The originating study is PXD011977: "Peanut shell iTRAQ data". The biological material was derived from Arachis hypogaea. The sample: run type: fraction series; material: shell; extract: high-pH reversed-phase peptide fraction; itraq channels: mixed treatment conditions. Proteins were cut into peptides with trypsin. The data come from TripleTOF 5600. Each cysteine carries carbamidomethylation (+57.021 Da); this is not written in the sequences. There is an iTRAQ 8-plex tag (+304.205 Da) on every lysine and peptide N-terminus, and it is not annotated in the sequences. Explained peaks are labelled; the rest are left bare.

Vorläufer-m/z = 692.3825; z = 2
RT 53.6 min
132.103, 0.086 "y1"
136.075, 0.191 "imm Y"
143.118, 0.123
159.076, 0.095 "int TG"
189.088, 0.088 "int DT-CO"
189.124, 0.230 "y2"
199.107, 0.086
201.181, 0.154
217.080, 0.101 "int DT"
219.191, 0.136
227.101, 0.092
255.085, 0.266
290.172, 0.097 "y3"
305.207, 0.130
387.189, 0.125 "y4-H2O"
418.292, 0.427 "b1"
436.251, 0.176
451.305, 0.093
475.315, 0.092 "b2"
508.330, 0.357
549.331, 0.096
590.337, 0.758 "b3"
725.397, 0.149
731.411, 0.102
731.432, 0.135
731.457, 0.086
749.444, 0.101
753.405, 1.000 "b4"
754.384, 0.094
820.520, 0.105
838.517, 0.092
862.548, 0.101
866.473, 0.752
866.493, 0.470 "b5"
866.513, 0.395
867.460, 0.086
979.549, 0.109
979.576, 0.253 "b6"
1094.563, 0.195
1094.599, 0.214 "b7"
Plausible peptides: {"LGDYLIDTGL": 0.99}
Elemental formula: C56[13C]7H102N13[15N]O20
Backbone bonds with an ion: 9 of 9
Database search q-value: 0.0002